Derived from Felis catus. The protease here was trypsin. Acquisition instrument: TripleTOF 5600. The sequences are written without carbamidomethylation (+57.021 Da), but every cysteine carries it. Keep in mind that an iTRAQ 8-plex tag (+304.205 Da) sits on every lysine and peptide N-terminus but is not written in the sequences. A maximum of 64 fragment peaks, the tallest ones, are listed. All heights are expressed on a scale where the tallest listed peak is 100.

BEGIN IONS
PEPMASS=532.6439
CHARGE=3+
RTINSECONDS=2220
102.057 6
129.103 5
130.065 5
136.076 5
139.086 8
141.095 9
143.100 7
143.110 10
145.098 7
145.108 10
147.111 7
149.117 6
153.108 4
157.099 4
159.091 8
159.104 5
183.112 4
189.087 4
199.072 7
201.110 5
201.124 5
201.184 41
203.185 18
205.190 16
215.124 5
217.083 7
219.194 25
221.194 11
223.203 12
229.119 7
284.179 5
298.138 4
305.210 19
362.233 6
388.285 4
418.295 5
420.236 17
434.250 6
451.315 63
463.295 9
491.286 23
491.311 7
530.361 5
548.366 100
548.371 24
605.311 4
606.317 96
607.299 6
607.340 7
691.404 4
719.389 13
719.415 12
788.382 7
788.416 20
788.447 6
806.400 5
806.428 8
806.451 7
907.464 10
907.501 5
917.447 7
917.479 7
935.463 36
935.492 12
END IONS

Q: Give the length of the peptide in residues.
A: It has 8 residues.

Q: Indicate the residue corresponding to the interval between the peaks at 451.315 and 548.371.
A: The match is proline (P): gap 97.056, residue mass 97.053.

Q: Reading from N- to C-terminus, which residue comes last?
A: K (lysine).

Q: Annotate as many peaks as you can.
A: 451.32 y1, 548.37 y2, 491.29 b1, 606.32 b2, 719.42 b3, 806.43 b4, 935.46 b5, 788.42 b4-H2O, 917.48 b5-H2O, 463.30 a1, 691.40 a3, 159.09 imm(W), 305.21 whole tag

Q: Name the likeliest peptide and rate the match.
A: WDLSELPK
Estimated confidence: 99%